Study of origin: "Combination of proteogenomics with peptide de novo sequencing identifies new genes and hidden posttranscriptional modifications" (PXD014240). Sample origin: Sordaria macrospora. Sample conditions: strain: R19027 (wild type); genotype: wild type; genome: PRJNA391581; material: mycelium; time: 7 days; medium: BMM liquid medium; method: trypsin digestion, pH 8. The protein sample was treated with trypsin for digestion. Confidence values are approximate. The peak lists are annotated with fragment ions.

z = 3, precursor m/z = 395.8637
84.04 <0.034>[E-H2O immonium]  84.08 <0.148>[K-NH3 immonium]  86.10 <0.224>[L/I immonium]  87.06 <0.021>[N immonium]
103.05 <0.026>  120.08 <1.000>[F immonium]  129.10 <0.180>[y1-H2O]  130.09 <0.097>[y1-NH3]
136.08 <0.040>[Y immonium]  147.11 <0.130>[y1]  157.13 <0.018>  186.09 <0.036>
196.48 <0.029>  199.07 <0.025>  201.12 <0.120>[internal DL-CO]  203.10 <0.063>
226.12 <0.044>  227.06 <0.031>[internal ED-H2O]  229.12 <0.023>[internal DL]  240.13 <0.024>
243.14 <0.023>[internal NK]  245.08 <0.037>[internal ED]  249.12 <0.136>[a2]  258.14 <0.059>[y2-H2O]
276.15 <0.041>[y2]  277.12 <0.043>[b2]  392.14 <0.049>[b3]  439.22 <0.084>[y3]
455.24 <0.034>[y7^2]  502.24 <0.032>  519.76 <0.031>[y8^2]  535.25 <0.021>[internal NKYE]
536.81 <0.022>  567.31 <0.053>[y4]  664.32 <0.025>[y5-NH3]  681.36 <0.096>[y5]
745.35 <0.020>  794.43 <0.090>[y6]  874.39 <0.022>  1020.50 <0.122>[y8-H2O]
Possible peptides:
  FEDLNKYEK: 99%
Elemental formula: C54H80N12O18
Calculated mass: 1184.5714 Da
Error: -1.8 ppm
Explained intensity: 89%
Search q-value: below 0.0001
From protein: Glycoside hydrolase family 30 protein (SMACR_04400, A0A8S8ZSW8)
Position in protein: 389-397
Measured neutral mass: 1184.569 Da
Residues the ladder does not order: none